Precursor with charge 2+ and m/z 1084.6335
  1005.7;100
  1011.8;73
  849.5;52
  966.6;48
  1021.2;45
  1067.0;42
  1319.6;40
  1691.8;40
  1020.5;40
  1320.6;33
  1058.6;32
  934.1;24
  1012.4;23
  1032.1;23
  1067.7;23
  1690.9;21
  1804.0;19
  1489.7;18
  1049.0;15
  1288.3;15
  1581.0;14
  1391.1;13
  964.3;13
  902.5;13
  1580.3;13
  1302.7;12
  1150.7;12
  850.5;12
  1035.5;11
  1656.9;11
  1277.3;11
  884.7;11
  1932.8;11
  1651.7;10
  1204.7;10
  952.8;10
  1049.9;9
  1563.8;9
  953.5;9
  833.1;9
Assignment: VHKISNVNKALDFIASKGVK
P(correct): 99%
PTMs: none
Theoretical neutral mass: 2167.2477 Da
Mass error: +2.2 ppm
Cleavages seen: 9 of 19
From protein: Alpha-actinin-1 (ACTN1, P12814)
Organism: Homo sapiens
Precursor neutral mass: 2167.252 Da
Peaks accounted for:
1011.8 → b19++
849.5 → y8
966.6 → y18++
1319.6 → b12
1020.5 → b9
1320.6 → b12 iso1
1690.9 → y16
1804.0 → y17
1489.7 → y14
964.3 → y9
902.5 → y17++
1302.7 → b12-NH3
850.5 → y8 iso1
1035.5 → y19++
1204.7 → b11

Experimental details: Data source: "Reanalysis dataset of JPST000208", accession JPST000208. The material is from Homo sapiens. The sample: material: cultured cells; health: colorectal cancer; mixed cell lines: SW480 (non-metastatic) and SW620 (metastatic). Digestion was done with trypsin. Data acquired on LTQ Orbitrap Velos. Fragment masses are of low resolution, good to about 0.5 m/z.